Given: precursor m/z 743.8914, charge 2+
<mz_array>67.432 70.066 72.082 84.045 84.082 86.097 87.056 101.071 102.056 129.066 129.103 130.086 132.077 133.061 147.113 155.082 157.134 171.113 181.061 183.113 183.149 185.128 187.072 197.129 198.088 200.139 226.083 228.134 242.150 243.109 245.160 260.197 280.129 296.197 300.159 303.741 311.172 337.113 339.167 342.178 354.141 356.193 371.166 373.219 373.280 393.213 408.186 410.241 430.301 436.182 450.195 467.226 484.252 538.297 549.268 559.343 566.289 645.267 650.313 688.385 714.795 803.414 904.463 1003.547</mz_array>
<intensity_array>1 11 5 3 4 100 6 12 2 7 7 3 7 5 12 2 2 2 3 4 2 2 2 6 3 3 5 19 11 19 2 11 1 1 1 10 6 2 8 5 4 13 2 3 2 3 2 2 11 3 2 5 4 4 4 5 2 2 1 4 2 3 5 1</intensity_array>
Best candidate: GALNQVTDEEGLLK - very strong, 99%
Mods: none
Formula: C63H107N17O24
Precursor mass error: +0.5 ppm
Share of listed intensity explained: 73%
Bonds covered: 12 of 13
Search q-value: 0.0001
Protein's organism: Fructobacillus tropaeoli
Measured neutral mass: 1485.768 Da
Ion assignments: L/I immonium (86.097), internal LN (228.134), internal NQ (243.109), b4+ (356.193), a2+ (101.071), y1+ (147.113), y2+ (260.197), b3+ (242.150), y4+ (430.301), b4-NH3+ (339.167), b2+ (129.066), y1-H2O+ (129.103), N immonium (87.056), y5+ (559.343), b5-NH3+ (467.226), V immonium (72.082), internal NQV (342.178), y8+ (904.463), b5+ (484.252), y6+ (688.385), K-NH3 immonium (84.082), y1-NH3+ (130.086), internal LN-CO (200.139), y7+ (803.414), E-H2O immonium (84.045), internal GL (171.113), internal EG (187.072), internal AL-CO (157.134), E immonium (102.056), internal AL (185.128), y3+ (373.280)

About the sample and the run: Source species: Fructobacillus tropaeoli. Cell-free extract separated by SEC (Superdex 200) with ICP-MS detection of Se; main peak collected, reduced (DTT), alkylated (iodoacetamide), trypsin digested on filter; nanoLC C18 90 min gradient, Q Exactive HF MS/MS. Experimental condition: strain: CRL 2034; material: cell-free extract; medium: MRSf; time: 24 h growth; extract: size-exclusion chromatography selenium peak fraction, trypsin digest. enzyme=trypsin. Spectra were acquired by HCD fragmentation; the instrument was Q Exactive HF.